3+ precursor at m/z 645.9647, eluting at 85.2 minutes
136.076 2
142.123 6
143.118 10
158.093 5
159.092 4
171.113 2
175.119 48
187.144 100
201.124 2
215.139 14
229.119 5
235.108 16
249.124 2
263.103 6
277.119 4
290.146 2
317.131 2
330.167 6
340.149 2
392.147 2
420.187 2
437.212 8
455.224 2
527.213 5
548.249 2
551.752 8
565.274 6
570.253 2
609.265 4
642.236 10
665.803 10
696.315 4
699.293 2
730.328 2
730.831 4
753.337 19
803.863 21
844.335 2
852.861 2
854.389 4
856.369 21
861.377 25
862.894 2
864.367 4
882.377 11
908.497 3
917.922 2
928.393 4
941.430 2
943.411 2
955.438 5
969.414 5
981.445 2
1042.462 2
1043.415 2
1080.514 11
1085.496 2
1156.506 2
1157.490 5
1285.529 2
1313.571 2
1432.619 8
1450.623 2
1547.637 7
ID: TLDFELDVVEGMQFDR + a sodium ion in place of a proton (+21.982 Da) (site open)
Probability correct: 90%
Not ruled out: none
Precursor neutral mass: 1934.872 Da
Peak annotations:
158.093: y1-NH3
175.119: y1
187.144: a2
201.124: int. LD-CO
215.139: b2
229.119: int. LD
235.108: int. DF-CO
249.124: int. FE-CO
263.103: int. DF
277.119: int. FE
290.146: y2
330.167: b3
340.149: y5-NH3++
392.147: int. DFE
420.187: y3-NH3
437.212: y3
527.213: int. FELD[+21.9819]
548.249: y4-NH3
565.274: y4
609.265: y10++
665.803: y11++
696.315: y5
730.328: y12++
753.337: y6
803.863: y13++
852.861: y14-NH3++
856.369: b7
861.377: y14++
864.367: y7-H2O
882.377: y7
917.922: y15++
955.438: b8
981.445: y8
1080.514: y9
1313.571: y11-NH3

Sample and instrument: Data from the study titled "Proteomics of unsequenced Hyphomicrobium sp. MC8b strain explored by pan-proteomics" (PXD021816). The material is from Hyphomicrobium sp. MC8b. The sample was digested using trypsin. Tandem mass spectra were obtained on Q Exactive HF.